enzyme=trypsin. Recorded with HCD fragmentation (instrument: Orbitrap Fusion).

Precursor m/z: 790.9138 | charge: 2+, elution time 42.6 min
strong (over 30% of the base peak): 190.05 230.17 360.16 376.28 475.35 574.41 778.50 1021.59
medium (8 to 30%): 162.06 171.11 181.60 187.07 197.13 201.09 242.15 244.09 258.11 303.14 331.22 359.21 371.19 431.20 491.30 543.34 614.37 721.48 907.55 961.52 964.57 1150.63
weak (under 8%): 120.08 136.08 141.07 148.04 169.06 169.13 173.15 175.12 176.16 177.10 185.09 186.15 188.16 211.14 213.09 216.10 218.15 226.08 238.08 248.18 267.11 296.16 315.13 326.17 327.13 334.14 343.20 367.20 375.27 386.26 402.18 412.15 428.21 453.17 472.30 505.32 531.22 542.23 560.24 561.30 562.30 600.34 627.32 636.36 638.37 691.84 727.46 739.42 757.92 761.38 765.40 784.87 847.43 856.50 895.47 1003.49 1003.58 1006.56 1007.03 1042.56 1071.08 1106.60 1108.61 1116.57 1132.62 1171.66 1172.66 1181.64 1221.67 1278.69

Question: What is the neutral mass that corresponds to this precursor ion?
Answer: 1579.813 Da [(m/z − 1.00728) × 2].

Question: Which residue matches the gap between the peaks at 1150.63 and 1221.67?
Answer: Subtraction gives 71.04, which matches the residue mass of alanine (A) (71.04).

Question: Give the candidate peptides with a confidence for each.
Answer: (ac)-M(ox)LGAEGGEGFVVK(tmt) [99%]

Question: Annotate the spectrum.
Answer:
immonium F 120.08
a1 162.06
internal EG-H2O 169.06
internal LG 171.11
internal EG 187.07
b1 190.05
internal AE 201.09
internal EGG-H2O 226.08
whole tag 230.17
internal LGA 242.15
internal EGG 244.09
internal GAE 258.11
b3-CH4SO 296.16
b2 303.14
internal GAEG 315.13
internal EGF 334.14
b3 360.16
b4-CH4SO 367.20
internal LGAE 371.19
y1 376.28
b4 431.20
y2 475.35
b5-H2O 542.23
b5 560.24
y3 574.41
y4 721.48
y5 778.50
y6 907.55
y7 964.57
y8-H2O 1003.58
y8 1021.59
y9-H2O 1132.62
y9 1150.63
y10 1221.67
y11 1278.69
Likely also present: (tmt)-EIAALEGERPLPVEMEK(tmt), charge 3, m/z 790.44; its peaks: b2 472.30, y2 505.32, b3 543.34, b4 614.37, y3 636.36, b5 727.46, y4 765.40, b6 856.50, y6 961.52, b8 1042.56, y8 1171.66